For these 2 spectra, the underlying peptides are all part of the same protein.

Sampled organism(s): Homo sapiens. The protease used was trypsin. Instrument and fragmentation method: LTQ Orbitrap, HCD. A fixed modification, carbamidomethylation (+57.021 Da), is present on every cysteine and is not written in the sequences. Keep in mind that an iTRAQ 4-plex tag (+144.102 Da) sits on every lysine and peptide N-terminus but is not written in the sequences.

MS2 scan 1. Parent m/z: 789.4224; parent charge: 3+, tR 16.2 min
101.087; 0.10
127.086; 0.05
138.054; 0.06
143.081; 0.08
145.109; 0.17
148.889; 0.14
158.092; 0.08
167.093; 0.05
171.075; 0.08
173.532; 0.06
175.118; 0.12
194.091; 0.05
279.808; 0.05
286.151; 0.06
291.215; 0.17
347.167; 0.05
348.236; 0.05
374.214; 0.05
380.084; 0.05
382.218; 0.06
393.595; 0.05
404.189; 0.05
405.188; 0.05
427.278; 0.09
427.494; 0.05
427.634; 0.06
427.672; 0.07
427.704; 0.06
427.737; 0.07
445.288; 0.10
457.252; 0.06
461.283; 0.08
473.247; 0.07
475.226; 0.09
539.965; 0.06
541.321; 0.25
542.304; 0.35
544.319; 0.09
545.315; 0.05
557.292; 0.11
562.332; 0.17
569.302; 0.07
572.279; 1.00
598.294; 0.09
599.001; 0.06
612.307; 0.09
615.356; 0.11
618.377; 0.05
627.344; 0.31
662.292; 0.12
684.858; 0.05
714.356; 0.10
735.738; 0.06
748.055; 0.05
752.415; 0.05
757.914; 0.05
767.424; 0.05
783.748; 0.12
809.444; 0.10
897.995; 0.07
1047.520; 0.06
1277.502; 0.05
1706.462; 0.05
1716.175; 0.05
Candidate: GPTGDPGKN[Deamidated]GDKGHAGLAGAR
ID confidence: very strong, 99%
Fragment annotation:
101.087; 0.10 <?>
127.086; 0.05 <?>
138.054; 0.06 <?>
143.081; 0.08 <?>
145.109; 0.17 <tag ion>
148.889; 0.14 <?>
158.092; 0.08 <y1-NH3>
167.093; 0.05 <?>
171.075; 0.08 <?>
173.532; 0.06 <?>
175.118; 0.12 <y1>
194.091; 0.05 <?>
279.808; 0.05 <?>
286.151; 0.06 <y3-NH3>
291.215; 0.17 <?>
347.167; 0.05 <?>
348.236; 0.05 <?>
374.214; 0.05 <y4>
380.084; 0.05 <?>
382.218; 0.06 <b3-H2O>
393.595; 0.05 <?>
404.189; 0.05 <?>
405.188; 0.05 <?>
427.278; 0.09 <int. PGK>
427.494; 0.05 <?>
427.634; 0.06 <?>
427.672; 0.07 <?>
427.704; 0.06 <?>
427.737; 0.07 <?>
445.288; 0.10 <?>
457.252; 0.06 <b4>
461.283; 0.08 <?>
473.247; 0.07 <?>
475.226; 0.09 <?>
539.965; 0.06 <?>
541.321; 0.25 <y10 2+>
542.304; 0.35 <int. DPGK>
544.319; 0.09 <y6>
545.315; 0.05 <?>
557.292; 0.11 <b9 2+>
562.332; 0.17 <?>
569.302; 0.07 <?>
572.279; 1.00 <b5>
598.294; 0.09 <?>
599.001; 0.06 <?>
612.307; 0.09 <?>
615.356; 0.11 <y7>
618.377; 0.05 <?>
627.344; 0.31 <y12 2+>
662.292; 0.12 <?>
684.858; 0.05 <y13 2+>
714.356; 0.10 <int. PGKN[Deamidated]GD>
735.738; 0.06 <?>
748.055; 0.05 <?>
752.415; 0.05 <y8>
757.914; 0.05 <?>
767.424; 0.05 <?>
783.748; 0.12 <precursor-NH3 3+>
809.444; 0.10 <y9>
897.995; 0.07 <y16 2+>
1047.520; 0.06 <?>
1277.502; 0.05 <?>
1706.462; 0.05 <?>
1716.175; 0.05 <?>

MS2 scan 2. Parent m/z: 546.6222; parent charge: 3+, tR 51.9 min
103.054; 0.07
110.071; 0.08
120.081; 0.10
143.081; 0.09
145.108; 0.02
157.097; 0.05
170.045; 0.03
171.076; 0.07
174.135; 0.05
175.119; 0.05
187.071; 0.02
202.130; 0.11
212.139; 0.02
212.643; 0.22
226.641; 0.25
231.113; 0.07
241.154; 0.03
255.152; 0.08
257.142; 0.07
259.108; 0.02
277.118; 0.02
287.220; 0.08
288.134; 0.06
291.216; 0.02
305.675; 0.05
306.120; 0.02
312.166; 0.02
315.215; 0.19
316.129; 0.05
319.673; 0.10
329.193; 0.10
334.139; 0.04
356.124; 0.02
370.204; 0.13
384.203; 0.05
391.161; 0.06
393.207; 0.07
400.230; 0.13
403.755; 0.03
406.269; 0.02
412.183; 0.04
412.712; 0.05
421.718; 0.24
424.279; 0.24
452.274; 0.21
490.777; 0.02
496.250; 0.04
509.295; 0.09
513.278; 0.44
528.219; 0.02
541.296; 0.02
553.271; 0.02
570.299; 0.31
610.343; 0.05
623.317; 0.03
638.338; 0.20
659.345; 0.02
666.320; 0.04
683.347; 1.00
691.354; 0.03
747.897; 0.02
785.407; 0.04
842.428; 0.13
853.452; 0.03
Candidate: GLHGEFGLP[Oxidation]GP[Oxidation]AGPR
ID confidence: strong, 90%
Fragment annotation:
103.054; 0.07 <?>
110.071; 0.08 <imm H>
120.081; 0.10 <imm F>
143.081; 0.09 <int. P[Oxidation]G-CO>
145.108; 0.02 <tag ion>
157.097; 0.05 <?>
170.045; 0.03 <?>
171.076; 0.07 <int. P[Oxidation]G>
174.135; 0.05 <a1>
175.119; 0.05 <y1>
187.071; 0.02 <int. GE>
202.130; 0.11 <b1>
212.139; 0.02 <?>
212.643; 0.22 <?>
226.641; 0.25 <b3 2+>
231.113; 0.07 <?>
241.154; 0.03 <?>
255.152; 0.08 <b4 2+>
257.142; 0.07 <y5 2+>
259.108; 0.02 <int. EF-H2O>
277.118; 0.02 <int. EF>
287.220; 0.08 <a2>
288.134; 0.06 <?>
291.216; 0.02 <?>
305.675; 0.05 <?>
306.120; 0.02 <?>
312.166; 0.02 <y3-NH3>
315.215; 0.19 <b2>
316.129; 0.05 <int. GEF-H2O>
319.673; 0.10 <b5 2+>
329.193; 0.10 <y3>
334.139; 0.04 <int. GEF>
356.124; 0.02 <?>
370.204; 0.13 <?>
384.203; 0.05 <b6-H2O 2+>
391.161; 0.06 <int. GEFG>
393.207; 0.07 <b6 2+>
400.230; 0.13 <y4>
403.755; 0.03 <?>
406.269; 0.02 <?>
412.183; 0.04 <int. P[Oxidation]GP[Oxidation]AG>
412.712; 0.05 <b7-H2O 2+>
421.718; 0.24 <b7 2+>
424.279; 0.24 <a3>
452.274; 0.21 <b3>
490.777; 0.02 <?>
496.250; 0.04 <y5-NH3>
509.295; 0.09 <b4>
513.278; 0.44 <y5>
528.219; 0.02 <?>
541.296; 0.02 <?>
553.271; 0.02 <y6-NH3>
570.299; 0.31 <y6>
610.343; 0.05 <a5>
623.317; 0.03 <?>
638.338; 0.20 <b5>
659.345; 0.02 <?>
666.320; 0.04 <y7-NH3>
683.347; 1.00 <y7>
691.354; 0.03 <?>
747.897; 0.02 <?>
785.407; 0.04 <b6>
842.428; 0.13 <b7>
853.452; 0.03 <y9>

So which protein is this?
Collagen alpha-2(I) chain (COL1A2, P08123).

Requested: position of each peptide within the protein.
GPTGDPGKNGDKGHAGLAGAR (499-519), GLHGEFGLPGPAGPR (574-588).

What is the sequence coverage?
The covered part amounts to 36 of 1366 residues (3%).